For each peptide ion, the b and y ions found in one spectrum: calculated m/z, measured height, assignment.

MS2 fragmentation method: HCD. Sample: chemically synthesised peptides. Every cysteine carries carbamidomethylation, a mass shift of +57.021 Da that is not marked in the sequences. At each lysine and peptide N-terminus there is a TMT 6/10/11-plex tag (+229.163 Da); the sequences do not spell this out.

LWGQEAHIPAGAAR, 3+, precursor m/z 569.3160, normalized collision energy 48
175.119, 52% (y1);
246.156, 5% (y2);
271.656, 2% (y6²⁺);
317.193, 2% (y3);
343.254, 75% (b1);
374.215, 12% (y4);
445.252, 17% (y5);
526.280, 3% (b7²⁺);
529.334, 40% (b2);
542.305, 100% (y6);
586.355, 43% (b3);
655.389, 10% (y7);
714.414, 55% (b4);
792.448, 3% (y8);
843.456, 61% (b5);
863.485, 1% (y9);
914.493, 17% (b6)

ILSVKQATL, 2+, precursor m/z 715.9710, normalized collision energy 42
132.102, 1% (y1);
233.150, 4% (y2);
343.254, 100% (b1);
456.338, 55% (b2);
500.352, 29% (b5²⁺);
543.370, 69% (b3);
564.381, 38% (b6²⁺);
599.900, 18% (b7²⁺);
642.439, 27% (b4);
650.424, 7% (b8²⁺);
789.503, 24% (y5);
888.572, 7% (y6);
975.604, 18% (y7);
999.697, 1% (b5);
1088.688, 16% (y8);
1127.755, 1% (b6)

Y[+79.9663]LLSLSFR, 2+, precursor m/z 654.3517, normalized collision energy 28
175.119, 100% (y1);
322.187, 35% (y2);
409.219, 70% (y3);
473.200, 21% (b1);
522.303, 29% (y4);
586.284, 15% (b2);
609.336, 30% (y5);
699.368, 29% (b3);
722.420, 10% (y6);
786.400, 24% (b4);
835.504, 7% (y7);
899.484, 29% (b5);
986.516, 9% (b6);
1133.584, 10% (b7)

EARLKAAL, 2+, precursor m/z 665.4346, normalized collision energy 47
132.102, 5% (y1);
203.139, 2% (y2);
274.176, 2% (y3);
359.213, 100% (b1);
430.250, 40% (b2);
486.332, 16% (y7²⁺);
528.850, 8% (b5²⁺);
564.369, 3% (b6²⁺);
586.351, 33% (b3);
599.887, 3% (b7²⁺);
631.434, 26% (y4);
699.435, 34% (b4);
744.518, 11% (y5);
971.656, 13% (y7)

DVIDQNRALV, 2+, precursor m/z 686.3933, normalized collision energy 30
118.086, 1% (y1);
231.170, 9% (y2);
345.197, 43% (b1);
444.266, 25% (b2);
458.309, 3% (y4);
535.793, 45% (b7²⁺);
557.350, 28% (b3);
571.312, 20% (b8²⁺);
572.352, 4% (y5);
627.854, 39% (b9²⁺);
672.377, 100% (b4);
700.410, 87% (y6);
800.435, 10% (b5);
815.437, 10% (y7);
914.478, 4% (b6);
928.521, 11% (y8);
1027.589, 16% (y9)

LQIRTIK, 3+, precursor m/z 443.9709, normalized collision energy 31
295.707, 3% (y3²⁺);
343.254, 36% (b1);
370.753, 41% (b4²⁺);
373.758, 4% (y4²⁺);
376.276, 100% (y1);
421.276, 13% (b5²⁺);
430.300, 11% (y5²⁺);
471.313, 67% (b2);
477.819, 12% (b6²⁺);
489.360, 44% (y2);
494.329, 18% (y6²⁺);
584.397, 19% (b3);
590.407, 71% (y3)

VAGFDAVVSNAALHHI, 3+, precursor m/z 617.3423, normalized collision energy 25
132.102, 2% (y1);
269.161, 12% (y2);
329.239, 2% (b1);
331.193, 3% (y6²⁺);
388.214, 8% (y7²⁺);
400.276, 2% (b2);
406.220, 17% (y3);
431.730, 26% (y8²⁺);
457.297, 5% (b3);
481.264, 35% (y9²⁺);
519.304, 15% (y4);
530.799, 6% (y10²⁺);
566.317, 6% (y11²⁺);
590.341, 30% (y5);
604.366, 6% (b4);
623.831, 2% (y12²⁺);
661.378, 19% (y6);
719.393, 34% (b5);
775.421, 26% (y7);
790.430, 100% (b6);
791.433, 44% (b14²⁺);
859.962, 5% (b15²⁺);
862.453, 79% (y8);
889.498, 68% (b7);
961.521, 45% (y9);
988.567, 11% (b8);
1060.590, 3% (y10);
1075.599, 2% (b9)

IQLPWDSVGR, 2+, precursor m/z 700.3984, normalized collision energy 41
175.119, 30% (y1);
232.140, 9% (y2);
331.209, 6% (y3);
343.254, 51% (b1);
418.241, 100% (y4);
471.313, 99% (b2);
533.268, 8% (y5);
584.397, 56% (b3);
681.450, 2% (b4);
719.347, 4% (y6);
816.400, 33% (y7);
867.529, 3% (b5);
929.484, 10% (y8);
982.556, 12% (b6);
1057.542, 12% (y9);
1069.588, 4% (b7)

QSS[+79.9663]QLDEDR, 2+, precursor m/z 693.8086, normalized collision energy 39
175.119, 100% (y1);
290.146, 48% (y2);
358.229, 46% (b1);
419.188, 68% (y3);
445.261, 14% (b2);
534.215, 11% (y4);
647.299, 5% (y5);
775.358, 8% (y6);
968.429, 4% (b6)

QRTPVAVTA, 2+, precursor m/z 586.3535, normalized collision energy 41
191.103, 45% (y2);
290.171, 1% (y3);
356.719, 5% (b4²⁺);
358.229, 6% (b1);
406.253, 55% (b5²⁺);
441.772, 100% (b6²⁺);
491.306, 32% (b7²⁺);
514.330, 11% (b2);
541.830, 8% (b8²⁺);
557.329, 2% (y6);
615.378, 4% (b3);
712.430, 3% (b4);
811.499, 26% (b5);
814.478, 4% (y8);
882.536, 78% (b6);
981.604, 12% (b7)

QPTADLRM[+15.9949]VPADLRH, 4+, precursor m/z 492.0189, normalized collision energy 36
156.077, 36% (y1);
213.135, 36% (y3²⁺);
270.648, 4% (y4²⁺);
312.178, 12% (y2);
354.693, 20% (y6²⁺);
358.229, 100% (b1);
404.227, 3% (y7²⁺);
408.561, 3% (y10³⁺);
425.262, 75% (y3);
506.293, 22% (b7²⁺);
540.289, 45% (y4);
555.795, 1% (y9²⁺);
556.329, 10% (b3);
579.811, 37% (b8²⁺);
611.326, 32% (y5);
612.338, 19% (y10²⁺);
627.366, 4% (b4);
629.345, 29% (b9²⁺);
669.851, 3% (y11²⁺);
705.370, 6% (y12²⁺);
708.379, 37% (y6);
742.393, 37% (b5);
755.893, 2% (y13²⁺);
770.903, 6% (b12²⁺);
855.477, 2% (b6)

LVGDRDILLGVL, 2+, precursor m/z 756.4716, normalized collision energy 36
132.102, 7% (y1);
231.170, 20% (y2);
343.254, 45% (b1);
401.276, 3% (y4);
442.323, 14% (b2);
443.253, 45% (b6²⁺);
499.344, 9% (b3);
499.795, 16% (b7²⁺);
556.337, 37% (b8²⁺);
612.879, 32% (b9²⁺);
614.371, 24% (b4);
641.390, 100% (b10²⁺);
690.924, 46% (b11²⁺);
885.499, 8% (b6);
898.572, 20% (y8);
998.583, 4% (b7);
1070.620, 10% (y10);
1111.667, 9% (b8);
1169.689, 24% (y11);
1224.751, 7% (b9);
1281.773, 17% (b10)